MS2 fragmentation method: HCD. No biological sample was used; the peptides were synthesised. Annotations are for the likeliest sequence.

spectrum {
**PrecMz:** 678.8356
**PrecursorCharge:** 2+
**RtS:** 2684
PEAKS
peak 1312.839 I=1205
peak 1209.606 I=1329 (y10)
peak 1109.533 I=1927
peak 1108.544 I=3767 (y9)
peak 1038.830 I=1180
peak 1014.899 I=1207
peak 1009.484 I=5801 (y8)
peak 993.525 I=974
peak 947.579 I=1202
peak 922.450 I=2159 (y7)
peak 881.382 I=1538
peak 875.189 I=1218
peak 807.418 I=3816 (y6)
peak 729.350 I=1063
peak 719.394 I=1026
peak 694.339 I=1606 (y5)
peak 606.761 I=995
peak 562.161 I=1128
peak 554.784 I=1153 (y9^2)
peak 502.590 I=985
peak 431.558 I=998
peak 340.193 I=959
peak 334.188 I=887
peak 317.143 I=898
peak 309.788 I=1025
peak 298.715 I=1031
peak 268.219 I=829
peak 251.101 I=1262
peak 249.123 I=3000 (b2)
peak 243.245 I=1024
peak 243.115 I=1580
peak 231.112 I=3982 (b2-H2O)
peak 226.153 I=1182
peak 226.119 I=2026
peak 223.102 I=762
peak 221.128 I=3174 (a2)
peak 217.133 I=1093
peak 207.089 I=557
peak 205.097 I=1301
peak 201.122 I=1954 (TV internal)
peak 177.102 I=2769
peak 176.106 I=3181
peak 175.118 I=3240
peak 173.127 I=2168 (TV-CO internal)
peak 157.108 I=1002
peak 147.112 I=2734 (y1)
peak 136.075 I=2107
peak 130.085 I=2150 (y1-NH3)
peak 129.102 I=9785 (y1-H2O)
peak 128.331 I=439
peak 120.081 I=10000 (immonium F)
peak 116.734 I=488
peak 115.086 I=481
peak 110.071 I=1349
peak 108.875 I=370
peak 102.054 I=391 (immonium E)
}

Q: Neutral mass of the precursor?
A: 1355.657 Da = 2 × (m/z − 1.00728).

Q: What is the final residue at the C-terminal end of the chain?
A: Residue: lysine (K).

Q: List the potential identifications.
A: FTVSDLMRMEK
How sure: very strong
Next best: nothing close

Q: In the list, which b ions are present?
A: b2.